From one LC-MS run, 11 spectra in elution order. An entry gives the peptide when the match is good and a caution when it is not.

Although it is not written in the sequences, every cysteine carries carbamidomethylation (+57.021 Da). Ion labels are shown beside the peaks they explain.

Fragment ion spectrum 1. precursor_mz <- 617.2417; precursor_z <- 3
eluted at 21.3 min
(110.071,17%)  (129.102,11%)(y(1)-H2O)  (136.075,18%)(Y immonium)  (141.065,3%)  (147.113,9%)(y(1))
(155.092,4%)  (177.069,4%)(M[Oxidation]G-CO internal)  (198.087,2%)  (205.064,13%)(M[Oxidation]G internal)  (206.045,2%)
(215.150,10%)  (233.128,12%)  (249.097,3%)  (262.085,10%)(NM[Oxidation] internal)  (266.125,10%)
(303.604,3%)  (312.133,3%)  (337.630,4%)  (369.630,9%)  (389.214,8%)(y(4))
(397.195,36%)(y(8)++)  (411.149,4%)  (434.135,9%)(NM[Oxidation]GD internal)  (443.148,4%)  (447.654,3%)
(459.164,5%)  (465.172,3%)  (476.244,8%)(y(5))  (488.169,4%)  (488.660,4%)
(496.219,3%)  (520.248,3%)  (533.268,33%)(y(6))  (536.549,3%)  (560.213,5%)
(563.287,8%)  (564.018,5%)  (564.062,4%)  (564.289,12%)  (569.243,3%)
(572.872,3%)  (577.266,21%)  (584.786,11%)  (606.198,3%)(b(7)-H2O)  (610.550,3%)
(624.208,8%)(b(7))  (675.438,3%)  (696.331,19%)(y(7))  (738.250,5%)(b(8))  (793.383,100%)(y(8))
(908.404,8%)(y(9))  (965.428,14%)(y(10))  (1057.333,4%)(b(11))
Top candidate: M[Dioxidation]GGGGTMNM[Oxidation]GDPYGSGGQK
P(correct): 0.60
Other possibilities: MGGGGTM[Dioxidation]NM[Oxidation]GDPYGSGGQK [0.25]; other [0.15]
Source protein: Splicing factor, proline- and glutamine-rich (Sfpq, Q8VIJ6)

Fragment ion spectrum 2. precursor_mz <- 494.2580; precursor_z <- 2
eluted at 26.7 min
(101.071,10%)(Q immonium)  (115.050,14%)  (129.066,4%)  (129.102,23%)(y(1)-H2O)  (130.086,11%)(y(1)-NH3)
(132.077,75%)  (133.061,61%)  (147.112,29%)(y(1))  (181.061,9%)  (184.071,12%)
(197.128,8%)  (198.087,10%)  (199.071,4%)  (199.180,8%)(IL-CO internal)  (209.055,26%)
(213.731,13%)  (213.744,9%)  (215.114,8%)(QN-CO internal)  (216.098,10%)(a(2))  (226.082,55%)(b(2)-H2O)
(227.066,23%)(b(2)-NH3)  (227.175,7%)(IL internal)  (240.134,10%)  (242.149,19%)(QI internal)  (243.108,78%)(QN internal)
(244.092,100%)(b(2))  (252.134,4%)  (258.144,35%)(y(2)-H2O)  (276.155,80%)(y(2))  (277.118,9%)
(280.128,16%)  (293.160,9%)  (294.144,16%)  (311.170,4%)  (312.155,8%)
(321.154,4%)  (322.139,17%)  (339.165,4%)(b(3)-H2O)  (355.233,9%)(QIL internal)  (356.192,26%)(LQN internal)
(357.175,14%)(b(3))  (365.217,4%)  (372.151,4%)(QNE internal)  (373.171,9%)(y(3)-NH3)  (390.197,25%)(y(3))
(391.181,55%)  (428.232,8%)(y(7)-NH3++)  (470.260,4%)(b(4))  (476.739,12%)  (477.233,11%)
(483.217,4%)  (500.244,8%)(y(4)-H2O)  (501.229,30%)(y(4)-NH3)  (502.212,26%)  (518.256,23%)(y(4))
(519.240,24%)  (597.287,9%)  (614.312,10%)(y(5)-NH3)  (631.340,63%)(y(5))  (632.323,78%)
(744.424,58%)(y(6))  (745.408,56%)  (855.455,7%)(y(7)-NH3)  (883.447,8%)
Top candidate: N[Deamidated]QILQNEK
P(correct): 0.85
Other possibilities: NQILQN[Deamidated]EK [0.10]; NQ[Deamidated]ILQNEK [0.05]
Explained intensity: 56%
Bond coverage: 6 of 7
Source protein: Myosin-10 (Myh10, Q61879)

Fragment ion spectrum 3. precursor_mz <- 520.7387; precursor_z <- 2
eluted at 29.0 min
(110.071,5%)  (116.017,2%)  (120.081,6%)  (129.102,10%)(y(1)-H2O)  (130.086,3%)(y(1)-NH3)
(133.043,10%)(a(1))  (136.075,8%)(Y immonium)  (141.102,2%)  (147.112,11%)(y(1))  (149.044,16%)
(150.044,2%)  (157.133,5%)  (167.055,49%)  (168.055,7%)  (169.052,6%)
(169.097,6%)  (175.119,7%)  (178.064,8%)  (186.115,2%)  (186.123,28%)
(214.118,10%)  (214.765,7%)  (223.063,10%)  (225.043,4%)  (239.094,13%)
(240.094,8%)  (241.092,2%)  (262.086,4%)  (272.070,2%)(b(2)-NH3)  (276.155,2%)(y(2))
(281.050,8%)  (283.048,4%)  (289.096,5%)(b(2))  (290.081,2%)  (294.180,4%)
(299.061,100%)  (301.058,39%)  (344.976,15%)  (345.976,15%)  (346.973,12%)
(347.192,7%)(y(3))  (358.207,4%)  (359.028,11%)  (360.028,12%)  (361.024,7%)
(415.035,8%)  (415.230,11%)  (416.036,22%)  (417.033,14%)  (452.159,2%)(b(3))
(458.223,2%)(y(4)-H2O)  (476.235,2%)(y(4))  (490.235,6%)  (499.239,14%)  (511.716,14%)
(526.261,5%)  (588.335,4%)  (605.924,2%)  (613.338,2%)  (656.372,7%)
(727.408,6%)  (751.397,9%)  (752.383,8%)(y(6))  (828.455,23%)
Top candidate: CQYLQ[Deamidated]AEK
P(correct): 0.80
Other possibilities: CQ[Deamidated]YLQAEK [0.10]
Source protein: Myosin-9 (Myh9, Q8VDD5)

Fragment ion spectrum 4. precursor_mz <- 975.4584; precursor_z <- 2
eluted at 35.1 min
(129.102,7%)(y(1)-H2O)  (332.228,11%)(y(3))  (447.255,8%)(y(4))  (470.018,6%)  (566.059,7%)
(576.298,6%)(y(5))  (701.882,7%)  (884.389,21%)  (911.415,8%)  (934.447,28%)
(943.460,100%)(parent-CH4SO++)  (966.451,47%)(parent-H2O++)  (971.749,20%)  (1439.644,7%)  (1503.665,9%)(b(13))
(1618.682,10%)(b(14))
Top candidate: EERGDEVM[Oxidation]VELAEN[Deamidated]GKK
P(correct): 0.60
Other possibilities: other [0.40]

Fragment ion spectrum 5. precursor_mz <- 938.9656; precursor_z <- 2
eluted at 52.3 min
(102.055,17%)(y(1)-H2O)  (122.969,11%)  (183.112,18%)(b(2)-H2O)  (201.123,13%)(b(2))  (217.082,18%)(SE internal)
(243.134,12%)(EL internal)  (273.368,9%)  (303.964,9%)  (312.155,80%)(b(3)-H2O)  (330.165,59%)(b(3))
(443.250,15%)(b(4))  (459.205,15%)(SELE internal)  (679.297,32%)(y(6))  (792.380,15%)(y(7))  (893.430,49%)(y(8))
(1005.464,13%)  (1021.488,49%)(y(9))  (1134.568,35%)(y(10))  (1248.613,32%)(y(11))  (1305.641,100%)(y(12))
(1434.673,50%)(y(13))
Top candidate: ISELEGNLQTLRN[Deamidated]SNST
P(correct): 0.60
Other possibilities: ISELEGNLQTLRNSN[Deamidated]ST [0.30]
Source protein: Neurabin-2 (Ppp1r9b, Q6R891)

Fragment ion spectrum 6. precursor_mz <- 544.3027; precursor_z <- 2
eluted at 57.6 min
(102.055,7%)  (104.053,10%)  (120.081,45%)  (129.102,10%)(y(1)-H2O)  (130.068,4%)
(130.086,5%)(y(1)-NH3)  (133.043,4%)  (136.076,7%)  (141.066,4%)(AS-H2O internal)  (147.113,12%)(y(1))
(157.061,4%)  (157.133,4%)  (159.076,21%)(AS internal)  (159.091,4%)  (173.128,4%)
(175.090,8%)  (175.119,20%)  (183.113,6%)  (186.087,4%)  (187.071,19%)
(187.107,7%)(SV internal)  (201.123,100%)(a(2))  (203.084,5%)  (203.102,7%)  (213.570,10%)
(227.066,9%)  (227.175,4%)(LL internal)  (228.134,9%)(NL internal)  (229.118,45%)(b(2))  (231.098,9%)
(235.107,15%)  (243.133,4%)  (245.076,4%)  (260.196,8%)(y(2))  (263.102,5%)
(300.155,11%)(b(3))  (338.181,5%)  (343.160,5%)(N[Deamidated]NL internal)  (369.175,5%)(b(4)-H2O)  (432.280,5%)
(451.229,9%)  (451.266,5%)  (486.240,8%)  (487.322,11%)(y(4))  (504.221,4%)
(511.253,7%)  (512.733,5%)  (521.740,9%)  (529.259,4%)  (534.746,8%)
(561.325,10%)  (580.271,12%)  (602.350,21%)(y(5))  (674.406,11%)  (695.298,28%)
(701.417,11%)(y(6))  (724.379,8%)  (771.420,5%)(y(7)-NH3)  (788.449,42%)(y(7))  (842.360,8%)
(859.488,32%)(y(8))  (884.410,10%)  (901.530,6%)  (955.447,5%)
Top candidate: DLASVN[Deamidated]NLLK
P(correct): 0.90
Other possibilities: DLASVNN[Deamidated]LLK [0.05]
Explained intensity: 49%
Bond coverage: 7 of 9
Source protein: Spectrin alpha chain, non-erythrocytic 1 (Sptan1, P16546)

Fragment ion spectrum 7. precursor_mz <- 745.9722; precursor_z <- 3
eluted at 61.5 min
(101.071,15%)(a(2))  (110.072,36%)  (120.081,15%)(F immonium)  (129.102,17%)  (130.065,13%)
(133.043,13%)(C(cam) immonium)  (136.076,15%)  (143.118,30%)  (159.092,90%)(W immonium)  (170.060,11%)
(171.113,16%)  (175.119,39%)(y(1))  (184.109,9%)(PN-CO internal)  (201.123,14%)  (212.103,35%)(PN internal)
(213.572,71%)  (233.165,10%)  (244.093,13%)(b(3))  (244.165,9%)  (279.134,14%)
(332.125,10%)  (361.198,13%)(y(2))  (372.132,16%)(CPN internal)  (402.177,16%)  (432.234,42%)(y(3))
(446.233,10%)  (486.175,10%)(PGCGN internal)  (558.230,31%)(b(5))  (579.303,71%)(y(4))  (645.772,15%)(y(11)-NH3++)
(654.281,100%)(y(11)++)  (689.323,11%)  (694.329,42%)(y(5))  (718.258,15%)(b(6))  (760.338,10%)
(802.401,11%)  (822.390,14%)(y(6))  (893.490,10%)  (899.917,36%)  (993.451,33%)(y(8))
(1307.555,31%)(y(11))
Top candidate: AGDWQCPNPGCGNQN[Deamidated]FAWR
P(correct): 0.99
Explained intensity: 64%
Bond coverage: 11 of 18
Source protein: RNA-binding protein EWS (Ewsr1, Q61545)

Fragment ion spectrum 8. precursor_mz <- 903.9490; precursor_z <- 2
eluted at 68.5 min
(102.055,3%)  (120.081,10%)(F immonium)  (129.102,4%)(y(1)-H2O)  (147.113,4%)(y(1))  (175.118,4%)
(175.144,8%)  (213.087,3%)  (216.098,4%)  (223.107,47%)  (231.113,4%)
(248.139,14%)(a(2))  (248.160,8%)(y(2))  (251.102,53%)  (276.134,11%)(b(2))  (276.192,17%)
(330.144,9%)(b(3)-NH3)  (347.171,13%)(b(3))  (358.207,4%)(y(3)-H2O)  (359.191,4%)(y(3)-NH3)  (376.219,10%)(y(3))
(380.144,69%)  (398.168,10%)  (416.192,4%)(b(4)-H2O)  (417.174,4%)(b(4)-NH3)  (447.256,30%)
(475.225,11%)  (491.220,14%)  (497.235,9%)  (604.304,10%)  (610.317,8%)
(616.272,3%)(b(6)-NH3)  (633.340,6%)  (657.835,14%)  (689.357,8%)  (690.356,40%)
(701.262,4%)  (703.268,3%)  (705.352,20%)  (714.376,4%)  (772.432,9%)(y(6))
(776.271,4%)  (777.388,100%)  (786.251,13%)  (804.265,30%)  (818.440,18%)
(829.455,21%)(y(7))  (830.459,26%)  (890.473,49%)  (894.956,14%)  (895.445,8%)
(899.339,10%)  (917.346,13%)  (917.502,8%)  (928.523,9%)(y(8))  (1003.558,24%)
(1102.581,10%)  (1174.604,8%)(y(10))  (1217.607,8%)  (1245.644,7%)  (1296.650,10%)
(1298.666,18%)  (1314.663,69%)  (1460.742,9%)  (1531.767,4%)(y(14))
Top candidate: QFASQAN[Deamidated]MVGPWIQTK
P(correct): 0.85
Other possibilities: other [0.15]
Explained intensity: 15%
Bond coverage: 9 of 15
Source protein: Alpha-actinin-4 (Actn4, P57780)

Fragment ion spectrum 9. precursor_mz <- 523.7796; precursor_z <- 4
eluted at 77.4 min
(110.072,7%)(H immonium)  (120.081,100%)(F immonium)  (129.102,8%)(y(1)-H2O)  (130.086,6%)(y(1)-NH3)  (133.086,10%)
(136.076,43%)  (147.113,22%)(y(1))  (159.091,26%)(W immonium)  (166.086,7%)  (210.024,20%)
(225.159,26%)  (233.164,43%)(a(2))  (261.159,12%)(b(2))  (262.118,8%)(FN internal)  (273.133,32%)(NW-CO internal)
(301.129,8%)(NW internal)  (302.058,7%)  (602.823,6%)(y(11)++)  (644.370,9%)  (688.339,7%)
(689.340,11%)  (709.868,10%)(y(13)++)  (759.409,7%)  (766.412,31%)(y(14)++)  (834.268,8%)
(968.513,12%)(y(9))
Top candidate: LFNWIVDHVN[Deamidated]QALHSAVK
P(correct): 0.65
Other possibilities: LFNWIVDHVNQ[Deamidated]ALHSAVK [0.20]; other [0.15]

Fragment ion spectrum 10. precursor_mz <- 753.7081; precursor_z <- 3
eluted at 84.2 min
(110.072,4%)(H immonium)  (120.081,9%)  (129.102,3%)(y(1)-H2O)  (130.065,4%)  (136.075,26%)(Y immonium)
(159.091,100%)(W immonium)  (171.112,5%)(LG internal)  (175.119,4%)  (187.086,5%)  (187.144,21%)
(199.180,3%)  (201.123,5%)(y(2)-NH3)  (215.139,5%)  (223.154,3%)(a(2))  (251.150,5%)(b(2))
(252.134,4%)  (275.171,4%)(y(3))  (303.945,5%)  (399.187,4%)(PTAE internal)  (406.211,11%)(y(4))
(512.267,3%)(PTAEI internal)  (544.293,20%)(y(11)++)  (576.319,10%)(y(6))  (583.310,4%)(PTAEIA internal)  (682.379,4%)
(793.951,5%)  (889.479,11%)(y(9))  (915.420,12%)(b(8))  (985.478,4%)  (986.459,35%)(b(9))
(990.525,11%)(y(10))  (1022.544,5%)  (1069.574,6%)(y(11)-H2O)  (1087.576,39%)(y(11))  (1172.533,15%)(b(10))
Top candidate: HLLGDTN[Deamidated]YAWPTAEIAVMGAK
P(correct): 0.75
Other possibilities: other [0.25]

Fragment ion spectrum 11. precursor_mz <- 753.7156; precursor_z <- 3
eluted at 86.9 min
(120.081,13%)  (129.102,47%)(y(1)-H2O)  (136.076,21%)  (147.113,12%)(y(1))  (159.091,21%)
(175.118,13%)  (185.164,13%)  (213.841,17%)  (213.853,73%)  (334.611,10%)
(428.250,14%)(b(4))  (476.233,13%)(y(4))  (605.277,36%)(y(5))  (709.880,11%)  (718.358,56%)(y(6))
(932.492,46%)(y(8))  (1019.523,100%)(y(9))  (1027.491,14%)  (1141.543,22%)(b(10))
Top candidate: AN[Deamidated]KLQNELDNVSTLLEEAEK
P(correct): 0.75
Other possibilities: ANKLQN[Deamidated]ELDNVSTLLEEAEK [0.05]; other [0.20]
Source protein: Myosin-10 (Myh10, Q61879)

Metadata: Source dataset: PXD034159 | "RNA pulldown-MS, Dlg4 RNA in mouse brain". In terms of species, the sample is from Mus musculus. Conditions of this sample: material: brain lysate; extract: RNA pulldown eluate (biotin elution). Enzymatic digestion was performed using trypsin. Mass spectrometer: Q Exactive HF.